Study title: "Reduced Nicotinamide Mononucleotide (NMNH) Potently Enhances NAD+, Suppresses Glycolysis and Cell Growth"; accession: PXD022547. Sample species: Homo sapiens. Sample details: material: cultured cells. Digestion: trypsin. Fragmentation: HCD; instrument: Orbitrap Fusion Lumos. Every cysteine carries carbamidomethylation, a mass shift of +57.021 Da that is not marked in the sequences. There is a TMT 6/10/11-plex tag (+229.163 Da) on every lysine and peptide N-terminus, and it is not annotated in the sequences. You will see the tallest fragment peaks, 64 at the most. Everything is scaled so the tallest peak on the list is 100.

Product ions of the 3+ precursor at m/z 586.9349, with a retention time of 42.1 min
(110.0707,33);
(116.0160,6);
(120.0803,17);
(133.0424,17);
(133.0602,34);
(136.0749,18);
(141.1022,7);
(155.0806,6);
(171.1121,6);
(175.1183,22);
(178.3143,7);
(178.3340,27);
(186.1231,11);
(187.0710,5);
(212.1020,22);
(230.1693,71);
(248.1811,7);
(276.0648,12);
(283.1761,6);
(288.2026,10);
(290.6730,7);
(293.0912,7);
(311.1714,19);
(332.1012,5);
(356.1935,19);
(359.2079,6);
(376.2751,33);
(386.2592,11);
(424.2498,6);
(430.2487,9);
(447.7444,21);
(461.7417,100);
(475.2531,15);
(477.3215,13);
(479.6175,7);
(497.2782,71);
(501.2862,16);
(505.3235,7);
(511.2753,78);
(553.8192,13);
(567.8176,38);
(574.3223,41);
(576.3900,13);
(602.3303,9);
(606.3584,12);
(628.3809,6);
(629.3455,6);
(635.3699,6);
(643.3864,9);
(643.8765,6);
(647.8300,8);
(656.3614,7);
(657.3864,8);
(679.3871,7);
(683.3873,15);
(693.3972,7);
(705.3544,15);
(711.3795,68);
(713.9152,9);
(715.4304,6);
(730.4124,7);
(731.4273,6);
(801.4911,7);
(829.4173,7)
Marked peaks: imm H at 110.0707; imm C(cam) at 133.0424; y1 at 133.0602; internal-PN at 212.1020; tag ion at 230.1693; y2-NH3 at 276.0648; y2 at 293.0912; internal-PNV at 311.1714; y3-H2O at 332.1012; b4²⁺ at 356.1935; b6²⁺ at 461.7417; b2 at 475.2531; b7²⁺ at 511.2753; b8²⁺ at 567.8176; b3 at 574.3223; b9²⁺ at 647.8300; a4 at 683.3873; b4 at 711.3795
Best hit: NMVHPNVICDGCN
Certainty: near certain
Elemental formula: C68[13C]4H116N21[15N]O23S3
Monoisotopic mass: 1757.7850 Da
Precursor mass error: -1.2 ppm
Share of listed intensity explained: 53%
Protein match: Sequestosome-1 (SQSTM1, Q13501)
Position in protein: 120-132
Measured neutral mass: 1757.783 Da
Specificity: one end was not made by the enzyme
Order not fixed by the main ion series: N1-M2, P5-N6, D10-G11